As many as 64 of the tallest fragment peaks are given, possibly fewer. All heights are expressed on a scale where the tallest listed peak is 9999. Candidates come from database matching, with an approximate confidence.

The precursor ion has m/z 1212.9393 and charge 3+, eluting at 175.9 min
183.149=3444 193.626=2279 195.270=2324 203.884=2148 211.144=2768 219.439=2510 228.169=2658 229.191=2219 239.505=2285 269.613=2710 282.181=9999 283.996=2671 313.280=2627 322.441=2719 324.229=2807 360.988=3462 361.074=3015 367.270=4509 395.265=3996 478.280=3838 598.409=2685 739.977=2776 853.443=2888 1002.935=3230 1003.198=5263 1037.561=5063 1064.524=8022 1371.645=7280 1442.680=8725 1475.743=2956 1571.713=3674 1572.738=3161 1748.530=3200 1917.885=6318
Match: APLLAGGSADLAPSNGTLIGAAFEAGSYGGSTFHFGVR
Reliability: 0.90
PTMs: none; Theoretical neutral mass: 3635.8009 Da; Share of listed intensity explained: 59%; Species: Chlorobaculum tepidum
Fragment matches: b3 282.181, y14 1442.680, y10 1064.524, y13 1371.645, y19 1917.885, b12 1037.561, a4 367.270, b4 395.265, y4 478.280, y15 1571.713, int PL-CO 183.149, b17-H2O 1475.743, b10 853.443, int PLL 324.229, int PL 211.144

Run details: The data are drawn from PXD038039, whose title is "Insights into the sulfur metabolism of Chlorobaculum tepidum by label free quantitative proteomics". The analysed material came from Chlorobaculum tepidum TLS. Recorded for this sample: material: whole cell lysate; time: 40 hours post incubation. The protein sample was treated with trypsin for digestion. Precursors were fragmented using HCD.